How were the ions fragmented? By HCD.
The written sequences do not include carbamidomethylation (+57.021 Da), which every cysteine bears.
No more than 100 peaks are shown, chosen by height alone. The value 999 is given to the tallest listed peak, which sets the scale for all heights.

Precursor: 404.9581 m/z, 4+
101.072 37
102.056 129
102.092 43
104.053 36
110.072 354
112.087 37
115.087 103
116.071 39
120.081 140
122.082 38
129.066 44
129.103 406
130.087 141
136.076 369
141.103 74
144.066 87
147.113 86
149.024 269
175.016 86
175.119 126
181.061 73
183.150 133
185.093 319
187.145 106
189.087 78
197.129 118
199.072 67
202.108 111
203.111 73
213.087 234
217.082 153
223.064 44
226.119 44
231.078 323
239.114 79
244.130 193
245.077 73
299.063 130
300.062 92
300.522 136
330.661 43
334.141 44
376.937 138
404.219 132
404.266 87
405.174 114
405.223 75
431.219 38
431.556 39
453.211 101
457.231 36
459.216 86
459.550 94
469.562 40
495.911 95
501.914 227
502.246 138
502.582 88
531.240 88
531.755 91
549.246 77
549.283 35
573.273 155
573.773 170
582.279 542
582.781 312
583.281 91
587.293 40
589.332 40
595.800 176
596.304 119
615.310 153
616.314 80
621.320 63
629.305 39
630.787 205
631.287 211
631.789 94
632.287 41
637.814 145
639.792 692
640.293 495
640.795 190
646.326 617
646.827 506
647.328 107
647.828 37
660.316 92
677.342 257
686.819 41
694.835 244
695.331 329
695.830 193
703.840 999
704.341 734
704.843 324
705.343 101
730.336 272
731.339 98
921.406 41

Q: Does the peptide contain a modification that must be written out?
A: None to report.

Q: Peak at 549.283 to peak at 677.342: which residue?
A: The difference is 128.059, which corresponds to glutamine (Q), residue mass 128.059.

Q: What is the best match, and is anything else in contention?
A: IPDTLREDQMRDK
Confidence: 0.99
Lower-ranked matches: none

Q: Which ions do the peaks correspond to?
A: 703.840 y11++, 704.341 y11++ isotope, 646.326 y10++, 646.827 y10++ isotope, 129.103 y1-H2O+, 695.331 y11-NH3++, 704.843 y11++ 2nd isotope, 677.342 y5+, 694.835 y11-H2O++, 501.914 y12+++, 244.130 y2-H2O+, 695.830 y11-NH3++ isotope, 595.800 y9++, 637.814 y10-NH3++, 130.087 y1-NH3+, 502.246 y12+++ isotope, 183.150 a2+, 102.056 imm(E), 596.304 y9++ isotope, 647.328 y10++ 2nd isotope, 705.343 y11++ 3rd isotope, 660.316 y5-NH3+, 531.240 internal DQMR, 502.582 y12+++ 2nd isotope, 147.113 y1+, 330.661 y5-NH3++, 921.406 y7+, 469.562 y11+++, 587.293 y9-NH3++, 431.556 y10+++ isotope, 431.219 y10+++, 112.087 imm(R-NH3), 647.828 y10++ 3rd isotope, 101.072 imm(Q), 104.053 imm(M), 549.283 y4+

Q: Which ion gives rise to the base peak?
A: mz=703.840; ion=y11++; description=the last 11 residues (DTLREDQMRDK), charge 2+

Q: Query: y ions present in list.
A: y1, y4, y5, y7, y9, y10, y11 and y12.

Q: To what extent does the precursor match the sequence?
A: We calculate m/z 404.9570, so the error is +2.8 ppm.